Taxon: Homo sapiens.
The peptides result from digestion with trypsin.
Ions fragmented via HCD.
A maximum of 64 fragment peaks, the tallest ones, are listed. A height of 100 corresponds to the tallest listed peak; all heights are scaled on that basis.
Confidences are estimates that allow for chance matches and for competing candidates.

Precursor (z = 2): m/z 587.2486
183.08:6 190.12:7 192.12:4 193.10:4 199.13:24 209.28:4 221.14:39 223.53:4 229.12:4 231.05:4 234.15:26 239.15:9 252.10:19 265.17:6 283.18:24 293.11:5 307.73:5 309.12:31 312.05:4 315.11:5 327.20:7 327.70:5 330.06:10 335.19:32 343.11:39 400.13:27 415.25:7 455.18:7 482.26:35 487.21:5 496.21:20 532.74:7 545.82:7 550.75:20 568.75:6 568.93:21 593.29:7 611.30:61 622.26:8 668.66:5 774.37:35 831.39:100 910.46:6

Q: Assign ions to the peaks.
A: [(234.15, "y2"), (335.19, "y3"), (482.26, "y4"), (611.30, "y5"), (774.37, "y6"), (831.39, "y7"), (496.21, "y8^2"), (183.08, "b2"), (343.11, "b3"), (400.13, "b4"), (593.29, "y5-18"), (487.21, "y8-18^2"), (315.11, "a3"), (293.11, "internal YE")]

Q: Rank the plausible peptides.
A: [Gln->pyro-Glu]-QAC[Carbamidomethyl]GYEFTSK
Match confidence: near certain
Other contenders: -